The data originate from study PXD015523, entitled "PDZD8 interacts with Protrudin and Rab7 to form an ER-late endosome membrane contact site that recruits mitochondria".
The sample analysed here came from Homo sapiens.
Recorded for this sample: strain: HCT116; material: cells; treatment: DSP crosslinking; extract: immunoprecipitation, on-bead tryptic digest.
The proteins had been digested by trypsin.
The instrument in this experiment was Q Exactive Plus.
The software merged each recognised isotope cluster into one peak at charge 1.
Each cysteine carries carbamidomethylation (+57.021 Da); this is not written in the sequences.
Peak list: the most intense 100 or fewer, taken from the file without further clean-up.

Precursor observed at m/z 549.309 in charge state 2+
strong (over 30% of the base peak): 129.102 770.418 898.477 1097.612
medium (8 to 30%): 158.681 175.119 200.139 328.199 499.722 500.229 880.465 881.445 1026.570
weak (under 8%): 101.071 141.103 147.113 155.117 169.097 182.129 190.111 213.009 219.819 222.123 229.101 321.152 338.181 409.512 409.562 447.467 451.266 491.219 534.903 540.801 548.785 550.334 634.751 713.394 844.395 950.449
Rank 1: AKQGYVIYR
Certainty: confident
Also possible: none found
Molecular formula: C51H80N14O13
Monoisotopic mass: 1096.6029 Da
Explained intensity: 61%
Cleavages seen: 7 of 8
Observed mass: 1096.603 Da
Order taken from the database: Y5-V6
Peak assignments:
ion	m/z
imm. Q	101.071
y(1)	175.119
b(2)-H2O	182.129
b(2)	200.139
y(2)-NH3	321.152
b(3)	328.199
y(2)	338.181
y(3)	451.266
y(5)	713.394
y(6)	770.418
y(7)-NH3	881.445
y(7)	898.477
y(8)	1026.570
p	1097.612